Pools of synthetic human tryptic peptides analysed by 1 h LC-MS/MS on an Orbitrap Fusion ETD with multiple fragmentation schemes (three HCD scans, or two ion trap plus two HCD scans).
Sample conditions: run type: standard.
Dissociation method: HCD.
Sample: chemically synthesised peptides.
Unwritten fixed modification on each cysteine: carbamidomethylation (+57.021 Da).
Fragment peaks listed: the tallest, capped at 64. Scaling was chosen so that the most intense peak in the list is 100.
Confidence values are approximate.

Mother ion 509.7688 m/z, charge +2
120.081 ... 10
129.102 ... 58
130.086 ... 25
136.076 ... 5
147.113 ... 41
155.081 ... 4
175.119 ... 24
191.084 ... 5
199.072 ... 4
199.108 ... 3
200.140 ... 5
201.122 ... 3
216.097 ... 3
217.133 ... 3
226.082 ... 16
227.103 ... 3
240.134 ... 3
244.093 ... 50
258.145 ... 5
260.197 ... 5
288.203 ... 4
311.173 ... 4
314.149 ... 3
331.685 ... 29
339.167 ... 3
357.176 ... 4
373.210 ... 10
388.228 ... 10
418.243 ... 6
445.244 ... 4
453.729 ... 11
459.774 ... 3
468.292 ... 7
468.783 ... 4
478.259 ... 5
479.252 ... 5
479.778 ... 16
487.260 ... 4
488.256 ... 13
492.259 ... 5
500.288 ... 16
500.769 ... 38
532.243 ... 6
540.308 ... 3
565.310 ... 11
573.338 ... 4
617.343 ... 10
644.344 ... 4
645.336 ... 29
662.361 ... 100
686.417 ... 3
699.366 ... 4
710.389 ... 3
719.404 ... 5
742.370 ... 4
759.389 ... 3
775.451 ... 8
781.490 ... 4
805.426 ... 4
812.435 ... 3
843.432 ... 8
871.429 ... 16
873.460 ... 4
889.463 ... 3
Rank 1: ENLPFKDR, probability 99%
Formula: C45H71N13O14
Calculated mass: 1017.5243 Da
Mass error: -1.3 ppm
Neutral mass: 1017.523 Da
Residues whose order the peaks leave open: K6-D7
Labelled peaks:
175.119 → y1+
418.243 → y3+
565.310 → y4+
662.361 → y5+
331.685 → y5++
775.451 → y6+
388.228 → y6++
445.244 → y7++
244.093 → b2+
357.176 → b3+
644.344 → y5-H2O+
645.336 → y5-NH3+
226.082 → b2-H2O+
339.167 → b3-H2O+
216.097 → a2+
500.769 → p-H2O++
120.081 → F immonium